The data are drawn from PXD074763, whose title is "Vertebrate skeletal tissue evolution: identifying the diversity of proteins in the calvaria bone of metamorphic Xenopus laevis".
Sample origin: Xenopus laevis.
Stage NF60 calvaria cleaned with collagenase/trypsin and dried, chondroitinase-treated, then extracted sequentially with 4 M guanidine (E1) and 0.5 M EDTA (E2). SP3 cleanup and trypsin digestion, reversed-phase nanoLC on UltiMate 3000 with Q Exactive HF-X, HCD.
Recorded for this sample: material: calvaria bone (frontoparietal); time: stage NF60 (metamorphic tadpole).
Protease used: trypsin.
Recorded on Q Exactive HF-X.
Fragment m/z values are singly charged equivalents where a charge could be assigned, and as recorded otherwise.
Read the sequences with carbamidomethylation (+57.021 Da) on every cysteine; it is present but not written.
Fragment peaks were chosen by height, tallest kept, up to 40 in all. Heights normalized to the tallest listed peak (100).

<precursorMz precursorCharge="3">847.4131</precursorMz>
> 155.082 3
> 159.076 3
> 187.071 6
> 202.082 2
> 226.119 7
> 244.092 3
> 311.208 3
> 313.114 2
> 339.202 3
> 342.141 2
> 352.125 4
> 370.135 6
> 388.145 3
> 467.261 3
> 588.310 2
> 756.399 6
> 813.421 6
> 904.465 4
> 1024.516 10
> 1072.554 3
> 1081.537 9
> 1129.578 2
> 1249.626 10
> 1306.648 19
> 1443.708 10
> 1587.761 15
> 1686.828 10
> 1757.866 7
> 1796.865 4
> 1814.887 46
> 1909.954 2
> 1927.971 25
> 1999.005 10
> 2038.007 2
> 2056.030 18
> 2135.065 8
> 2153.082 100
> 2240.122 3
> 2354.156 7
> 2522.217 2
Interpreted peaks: 2153.082: y25; 1814.887: y21; 1927.971: y22; 1306.648: y15; 2056.030: y24; 1587.761: y18; 1249.626: y14; 1443.708: y16; 1686.828: y19; 1999.005: y23; 1024.516: y11; 1081.537: y12; 2135.065: y25-H2O; 226.119: int PGA; 1757.866: y20; 2354.156: y28; 187.071: b2; 813.421: y9; 370.135: b5-H2O; 756.399: y8; 1796.865: y21-H2O; 159.076: a2; 2240.122: y26; 155.082: int PG; 339.202: int PGAL; 388.145: b5; 467.261: int PGALGA; 244.092: b3; 1909.954: y22-H2O; 202.082: int GGS; 2038.007: y24-H2O; 588.310: y6
Assignment: GEGGSPGALGAVGSHGPAGPNGPAGTTGPR
Estimated probability: 99%
Modified residues: none | Theoretical neutral mass: 2539.2164 Da | Mass error: +0.4 ppm | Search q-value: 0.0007 | Order not shown by the fragments: G1-E2, G13-S14, P17-A18, P20-N21, P23-A24, G25-R30